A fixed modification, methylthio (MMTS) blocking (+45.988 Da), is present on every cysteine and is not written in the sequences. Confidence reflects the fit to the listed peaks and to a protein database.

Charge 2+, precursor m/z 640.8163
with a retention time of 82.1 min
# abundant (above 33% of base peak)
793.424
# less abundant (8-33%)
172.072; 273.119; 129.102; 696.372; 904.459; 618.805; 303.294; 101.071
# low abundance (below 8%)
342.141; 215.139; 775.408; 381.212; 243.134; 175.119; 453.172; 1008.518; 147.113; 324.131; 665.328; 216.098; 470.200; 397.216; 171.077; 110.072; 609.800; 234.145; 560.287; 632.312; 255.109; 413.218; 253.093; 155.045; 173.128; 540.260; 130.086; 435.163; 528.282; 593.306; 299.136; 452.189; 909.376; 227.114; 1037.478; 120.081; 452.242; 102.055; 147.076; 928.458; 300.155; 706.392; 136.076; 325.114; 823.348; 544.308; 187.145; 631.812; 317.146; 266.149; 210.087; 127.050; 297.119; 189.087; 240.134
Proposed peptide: GNTSQPPAFFSK
Estimated confidence: 99%
Modifications: none
Chemical formula: C58H85N15O18
Error: -1.3 ppm
Bond coverage: 8 of 11
From protein: Nuclear receptor corepressor 2 (Ncor2, Q9WU42)
Position in protein: 2217-2228
Protein's organism: Mus musculus
Measured neutral mass: 1279.618 Da
Fragment ions:
imm(Q) 101.071
imm(F) 120.081
y1-H2O 129.102
y1-NH3 130.086
y1 147.113
b2-NH3 155.045
int TS-H2O 171.077
b2 172.072
int TS 189.087
int NT 216.098
y2 234.145
b3-H2O 255.109
int PPA 266.149
b3 273.119
int TSQ-H2O 299.136
int TSQ 317.146
b4-H2O 342.141
y3 381.212
y7^2 397.216
int PPAF 413.218
y8-H2O^2 452.242
b5-H2O 470.200
y4 528.282
int PPAFF 560.287
precursor-H2O^2 631.812
y6 696.372
y7-H2O 775.408
y7 793.424
y8-NH3 904.459
y9 1008.518

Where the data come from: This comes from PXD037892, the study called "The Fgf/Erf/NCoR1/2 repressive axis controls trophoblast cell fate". The sample originates from Mus musculus. Anti-FLAG M2 co-immunoprecipitation from nuclear extracts of Tbl1x-3xFlag trophoblast stem cells; on-bead trypsin/LysC digestion; nano RSLC coupled to Orbitrap Fusion Lumos or Q Exactive HF. Conditions of this sample: strain: TSGFP trophoblast stem cell line; material: trophoblast stem cells; genotype: Tbl1x-3xFlag overexpression; treatment: PD0325901; dose: 3 µM; extract: anti-FLAG co-immunoprecipitation of nuclear extract, on-bead digest; method: Q Exactive HF. Protease used: trypsin. MS2 fragmentation method: HCD.